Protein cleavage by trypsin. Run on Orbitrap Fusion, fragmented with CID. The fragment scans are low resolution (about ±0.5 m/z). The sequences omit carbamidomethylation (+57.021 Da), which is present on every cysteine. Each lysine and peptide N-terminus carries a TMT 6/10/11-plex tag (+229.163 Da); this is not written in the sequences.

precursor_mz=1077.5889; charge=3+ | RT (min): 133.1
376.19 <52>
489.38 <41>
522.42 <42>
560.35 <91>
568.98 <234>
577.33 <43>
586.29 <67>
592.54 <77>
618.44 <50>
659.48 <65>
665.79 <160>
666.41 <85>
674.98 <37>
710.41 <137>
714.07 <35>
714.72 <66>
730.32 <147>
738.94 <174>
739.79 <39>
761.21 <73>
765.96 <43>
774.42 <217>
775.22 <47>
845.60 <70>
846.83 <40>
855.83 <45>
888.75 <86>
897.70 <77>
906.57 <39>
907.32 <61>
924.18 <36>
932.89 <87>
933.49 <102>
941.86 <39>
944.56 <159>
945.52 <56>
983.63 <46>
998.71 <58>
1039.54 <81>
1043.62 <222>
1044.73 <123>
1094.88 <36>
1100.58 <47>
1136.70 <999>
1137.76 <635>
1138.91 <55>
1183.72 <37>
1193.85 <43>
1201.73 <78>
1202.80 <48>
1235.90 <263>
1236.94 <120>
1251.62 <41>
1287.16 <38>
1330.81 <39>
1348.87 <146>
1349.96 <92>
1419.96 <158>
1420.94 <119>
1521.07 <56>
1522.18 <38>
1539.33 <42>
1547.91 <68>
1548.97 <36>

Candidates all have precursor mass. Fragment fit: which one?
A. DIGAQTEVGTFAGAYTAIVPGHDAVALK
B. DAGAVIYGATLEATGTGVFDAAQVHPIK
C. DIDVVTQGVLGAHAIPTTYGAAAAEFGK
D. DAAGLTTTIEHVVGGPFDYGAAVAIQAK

Choose A, DIGAQTEVGTFAGAYTAIVPGHDAVALK.

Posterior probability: 0.99
Peak identities: y1 at 376.19; y2 at 489.38; y3 at 560.35; y9^2 at 568.98; b4 at 586.29; y10^2 at 618.44; y4 at 659.48; y12^2 or b12^2 at 710.41; y20^3 or y5 at 730.32; b13^2 at 738.94; y13^2 at 761.21; b14^2 at 774.42; y6 at 845.60; b17-H2O^2 or y17-H2O^2 at 932.89; b7 at 944.56; b7+i at 945.52; b18^2 at 998.71; y8 at 1039.54; b8 at 1043.62; b8+i at 1044.73; y20^2 at 1094.88; b9 at 1100.58; y9 at 1136.70; y9+i at 1137.76; b10-H2O at 1183.72; b22^2 at 1193.85; b10 at 1201.73; b10+i at 1202.80; y10 at 1235.90; y10+i at 1236.94; y11 or b11 at 1348.87; y12 at 1419.96; y12+i at 1420.94; y13 at 1521.07; y13+i at 1522.18; b14 at 1547.91; b14+i at 1548.97